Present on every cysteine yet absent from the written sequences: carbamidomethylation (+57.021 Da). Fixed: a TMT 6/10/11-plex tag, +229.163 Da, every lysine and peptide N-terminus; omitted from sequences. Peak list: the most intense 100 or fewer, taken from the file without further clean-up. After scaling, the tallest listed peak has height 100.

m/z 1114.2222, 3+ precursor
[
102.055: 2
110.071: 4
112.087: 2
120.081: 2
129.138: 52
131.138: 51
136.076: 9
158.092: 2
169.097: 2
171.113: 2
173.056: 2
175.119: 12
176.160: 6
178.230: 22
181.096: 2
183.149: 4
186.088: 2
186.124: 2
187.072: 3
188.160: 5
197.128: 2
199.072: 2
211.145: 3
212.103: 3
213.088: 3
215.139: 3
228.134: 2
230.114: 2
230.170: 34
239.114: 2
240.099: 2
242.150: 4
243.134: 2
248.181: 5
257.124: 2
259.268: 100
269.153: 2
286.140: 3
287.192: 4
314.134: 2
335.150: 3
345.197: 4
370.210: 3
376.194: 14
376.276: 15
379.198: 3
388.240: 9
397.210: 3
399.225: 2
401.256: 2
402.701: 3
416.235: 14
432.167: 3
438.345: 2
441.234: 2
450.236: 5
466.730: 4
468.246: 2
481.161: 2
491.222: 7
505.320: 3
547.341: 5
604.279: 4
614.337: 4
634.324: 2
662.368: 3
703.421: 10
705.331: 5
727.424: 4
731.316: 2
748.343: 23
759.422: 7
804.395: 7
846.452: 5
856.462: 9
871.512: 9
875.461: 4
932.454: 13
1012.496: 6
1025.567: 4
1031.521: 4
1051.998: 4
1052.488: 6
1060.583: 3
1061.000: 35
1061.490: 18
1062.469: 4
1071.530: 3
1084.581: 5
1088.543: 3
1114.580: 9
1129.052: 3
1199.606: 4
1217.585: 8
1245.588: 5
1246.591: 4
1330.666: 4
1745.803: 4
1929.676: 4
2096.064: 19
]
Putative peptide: GEPTLELN(deam)DKGGYFDLAPTDLGENCR
Assignment confidence: highly likely
Next best: -
Modified residues: deamidation on N8
Calculated mass: 3339.6335 Da
Taxon: Bacillus subtilis
Residues whose order the peaks leave open: P3-T4, L7-N8, K10-D15, L16-D20, L21-N24
Peaks accounted for: 102.06 [immonium E], 112.09 [immonium R-NH3], 120.08 [immonium F], 129.14 [reporter ion], 131.14 [reporter ion], 136.08 [immonium Y], 158.09 [y1-NH3], 175.12 [y1], 230.17 [cleaved tag], 286.14 [int DLG], 287.19 [b1], 314.13 [int PTD], 335.15 [y2], 388.24 [a2], 397.21 [int DLAP], 416.24 [b2], 432.17 [y3-NH3], 441.23 [int EPTL], 614.34 [b4], 727.42 [b5], 731.32 [y6-NH3], 748.34 [y6], 856.46 [b6], 1071.53 [y17(2+)], 1084.58 [b8], 1129.05 [y18(2+)], 1199.61 [b9], 1245.59 [y11], 1246.59 [y11+i], 2096.06 [b15]

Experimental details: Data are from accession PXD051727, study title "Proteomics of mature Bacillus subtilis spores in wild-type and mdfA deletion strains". The sample was taken from Bacillus subtilis PY79. Conditions of this sample: strain: PY79; material: mature spores; extract: high pH reversed-phase peptide fraction; fraction: 2. Digest: trypsin. Which instrument? Orbitrap Fusion.